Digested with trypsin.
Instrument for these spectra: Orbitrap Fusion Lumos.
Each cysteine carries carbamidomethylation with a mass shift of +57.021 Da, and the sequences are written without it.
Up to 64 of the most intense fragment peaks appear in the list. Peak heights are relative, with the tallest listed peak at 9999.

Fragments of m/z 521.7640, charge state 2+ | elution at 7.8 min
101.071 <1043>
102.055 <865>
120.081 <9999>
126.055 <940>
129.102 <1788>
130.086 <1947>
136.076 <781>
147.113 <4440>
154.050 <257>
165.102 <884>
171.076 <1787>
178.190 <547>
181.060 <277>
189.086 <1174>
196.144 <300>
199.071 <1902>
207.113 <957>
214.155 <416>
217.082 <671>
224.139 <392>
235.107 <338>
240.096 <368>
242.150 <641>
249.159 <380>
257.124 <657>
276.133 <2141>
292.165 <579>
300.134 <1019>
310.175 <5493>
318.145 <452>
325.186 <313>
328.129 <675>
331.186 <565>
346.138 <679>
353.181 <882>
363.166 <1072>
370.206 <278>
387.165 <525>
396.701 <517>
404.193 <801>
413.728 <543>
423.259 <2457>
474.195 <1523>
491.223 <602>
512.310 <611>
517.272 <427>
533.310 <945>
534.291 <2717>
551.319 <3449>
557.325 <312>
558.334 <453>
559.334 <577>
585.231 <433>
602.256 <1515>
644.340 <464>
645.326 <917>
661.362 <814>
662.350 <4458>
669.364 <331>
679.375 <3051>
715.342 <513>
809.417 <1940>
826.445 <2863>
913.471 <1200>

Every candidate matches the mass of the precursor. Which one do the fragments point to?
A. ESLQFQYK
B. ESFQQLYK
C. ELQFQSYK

B, namely ESFQQLYK. Matched b and y fragment ions: 6 for A, 9 for B and 3 for C.

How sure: 99%
Matched peaks:
- y1, 147.113
- y2, 310.175
- y3, 423.259
- y4, 551.319
- y5, 679.375
- y6, 826.445
- y6^2, 413.728
- y7, 913.471
- b2, 217.082
- y1-H2O, 129.102
- y1-NH3, 130.086
- y2-H2O, 292.165
- y4-H2O, 533.310
- y4-NH3, 534.291
- y5-NH3, 662.350
- y6-NH3, 809.417
- b2-H2O, 199.071
- b3-H2O, 346.138
- b4-H2O, 474.195
- b5-H2O, 602.256
- b6-H2O, 715.342
- a1, 102.055
- a2, 189.086
- internal SF-CO, 207.113
- internal QL-CO, 214.155
- internal SF, 235.107
- internal QL, 242.150
- internal QQ, 257.124
- internal FQ, 276.133
- internal SFQ, 363.166
- internal QQL, 370.206
- internal FQQ, 404.193
- internal SFQQ, 491.223
- internal FQQL, 517.272
- imm Q, 101.071
- imm F, 120.081
- imm Y, 136.076